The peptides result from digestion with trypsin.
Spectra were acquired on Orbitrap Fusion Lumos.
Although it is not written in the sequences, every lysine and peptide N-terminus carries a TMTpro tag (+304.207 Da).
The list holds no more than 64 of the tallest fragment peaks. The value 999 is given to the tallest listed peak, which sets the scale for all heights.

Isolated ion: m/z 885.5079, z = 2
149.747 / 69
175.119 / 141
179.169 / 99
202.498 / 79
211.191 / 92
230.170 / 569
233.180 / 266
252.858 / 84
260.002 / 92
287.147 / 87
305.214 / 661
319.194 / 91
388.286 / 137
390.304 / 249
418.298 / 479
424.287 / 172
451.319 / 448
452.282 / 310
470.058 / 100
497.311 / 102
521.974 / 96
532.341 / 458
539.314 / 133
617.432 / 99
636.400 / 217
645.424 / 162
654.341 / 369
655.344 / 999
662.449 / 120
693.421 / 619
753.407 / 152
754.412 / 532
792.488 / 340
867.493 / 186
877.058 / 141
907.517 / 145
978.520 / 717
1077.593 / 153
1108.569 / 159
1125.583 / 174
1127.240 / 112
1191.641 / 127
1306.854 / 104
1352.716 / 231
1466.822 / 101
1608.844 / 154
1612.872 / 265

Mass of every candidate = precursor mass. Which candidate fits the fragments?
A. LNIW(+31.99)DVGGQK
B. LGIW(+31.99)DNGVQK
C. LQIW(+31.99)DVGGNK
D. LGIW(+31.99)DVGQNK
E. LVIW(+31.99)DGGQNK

Chosen: A (LNIW(+31.99)DVGGQK). A count of matched b and y ions gives 13 for A, 4 for B, 3 for C, 5 for D and 5 for E.

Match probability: 90%
Annotation:
whole tag: 305.214
a1: 390.304
b1: 418.298
y1: 451.319
b2: 532.341
a3: 617.432
y3: 636.400
b3: 645.424
y4: 693.421
y5: 792.488
y6: 907.517
b5: 978.520
b6: 1077.593
y7: 1125.583
b8: 1191.641
y9: 1352.716